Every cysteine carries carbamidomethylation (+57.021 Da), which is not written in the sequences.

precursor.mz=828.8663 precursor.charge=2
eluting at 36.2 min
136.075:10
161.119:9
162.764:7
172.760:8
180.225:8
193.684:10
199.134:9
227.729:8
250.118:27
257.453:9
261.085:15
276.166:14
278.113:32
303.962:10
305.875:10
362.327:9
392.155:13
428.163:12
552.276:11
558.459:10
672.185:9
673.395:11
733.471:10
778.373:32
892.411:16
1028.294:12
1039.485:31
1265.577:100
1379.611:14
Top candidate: NYNPEFNPEFETR - firm, 99%
Modified residues: none | Molecular formula: C74H101N19O25 | Error: -2.1 ppm | Backbone bonds with an ion: 7 of 12 | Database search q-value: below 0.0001 | Protein: GCN5-related N-acetyltransferase (Fjoh_3310, A5FEN7) | Precursor neutral mass: 1655.718 Da | Order taken from the database: N1-Y2, P4-E5, P8-E9, F10-E11, T12-R13
Ion assignments: 136.075 -> imm Y, 250.118 -> a2, 261.085 -> b2-NH3, 276.166 -> y2, 278.113 -> b2, 392.155 -> b3, 552.276 -> y4, 778.373 -> y6, 892.411 -> y7, 1039.485 -> y8, 1265.577 -> y10, 1379.611 -> y11

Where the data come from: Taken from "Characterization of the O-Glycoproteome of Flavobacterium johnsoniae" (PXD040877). The sample derives from Flavobacterium johnsoniae UW101. The sample: strain: UW101; extract: SDS-PAGE gel bands, trypsin digest. The protease used was trypsin. Acquired on Orbitrap Fusion Lumos.